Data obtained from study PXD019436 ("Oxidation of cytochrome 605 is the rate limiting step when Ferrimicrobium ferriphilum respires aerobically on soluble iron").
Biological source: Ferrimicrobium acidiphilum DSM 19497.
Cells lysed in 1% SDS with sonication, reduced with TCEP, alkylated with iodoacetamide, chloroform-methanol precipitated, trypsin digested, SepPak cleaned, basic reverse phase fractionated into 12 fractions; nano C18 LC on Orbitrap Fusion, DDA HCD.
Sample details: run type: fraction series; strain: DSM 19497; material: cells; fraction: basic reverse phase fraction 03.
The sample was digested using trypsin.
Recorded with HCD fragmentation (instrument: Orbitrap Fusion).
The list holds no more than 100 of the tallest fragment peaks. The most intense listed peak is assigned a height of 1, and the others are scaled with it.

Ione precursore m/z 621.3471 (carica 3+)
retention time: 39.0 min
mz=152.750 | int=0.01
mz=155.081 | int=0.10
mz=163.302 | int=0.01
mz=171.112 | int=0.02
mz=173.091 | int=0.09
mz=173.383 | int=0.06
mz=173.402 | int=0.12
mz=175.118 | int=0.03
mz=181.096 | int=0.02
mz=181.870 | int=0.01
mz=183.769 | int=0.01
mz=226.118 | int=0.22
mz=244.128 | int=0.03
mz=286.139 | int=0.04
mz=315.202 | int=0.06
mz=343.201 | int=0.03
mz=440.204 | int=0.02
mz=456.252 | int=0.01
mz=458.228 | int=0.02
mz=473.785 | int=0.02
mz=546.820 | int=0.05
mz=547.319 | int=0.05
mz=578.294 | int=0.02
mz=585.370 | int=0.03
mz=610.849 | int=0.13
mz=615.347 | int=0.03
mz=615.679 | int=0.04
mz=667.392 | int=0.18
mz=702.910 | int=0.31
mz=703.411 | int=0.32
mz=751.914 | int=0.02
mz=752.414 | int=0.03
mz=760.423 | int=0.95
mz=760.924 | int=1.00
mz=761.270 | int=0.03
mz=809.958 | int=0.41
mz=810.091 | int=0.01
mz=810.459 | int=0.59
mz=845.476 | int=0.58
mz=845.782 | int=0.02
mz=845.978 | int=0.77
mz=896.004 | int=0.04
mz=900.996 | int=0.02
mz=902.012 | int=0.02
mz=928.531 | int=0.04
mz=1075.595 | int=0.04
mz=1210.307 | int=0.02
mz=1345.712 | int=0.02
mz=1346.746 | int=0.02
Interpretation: ATAVDALQFGFRPTIVR (confidence 0.99)
Theoretical neutral mass: 1861.0210 Da
Matched intensity: 93%
Protein: Maleamate amidohydrolase (nicF, A0A0D8FUS7)
Position in protein: 156-172
Organism: Ferrimicrobium acidiphilum
Measured neutral mass: 1861.019 Da
Order taken from the database: F9-R12, P13-V16
Assignments: 155.081 -> b2-H2O+; 171.112 -> int AV; 173.091 -> b2+; 175.118 -> y1+; 226.118 -> b3-H2O+; 244.128 -> b3+; 286.139 -> int AVD; 315.202 -> a4+; 343.201 -> b4+; 458.228 -> b5+; 546.820 -> y9++; 547.319 -> y9++ isotope; 585.370 -> y5+; 610.849 -> y10++; 615.347 -> parent-H2O+++; 615.679 -> parent-NH3+++; 667.392 -> y11++; 702.910 -> y12++; 703.411 -> y12++ isotope; 751.914 -> y13-NH3++; 752.414 -> y13-NH3++ isotope; 760.423 -> y13++; 760.924 -> y13++ isotope; 809.958 -> y14++; 810.459 -> y14++ isotope; 845.476 -> y15++; 845.978 -> y15++ isotope; 896.004 -> y16++; 928.531 -> y8-NH3+; 1075.595 -> y9-NH3+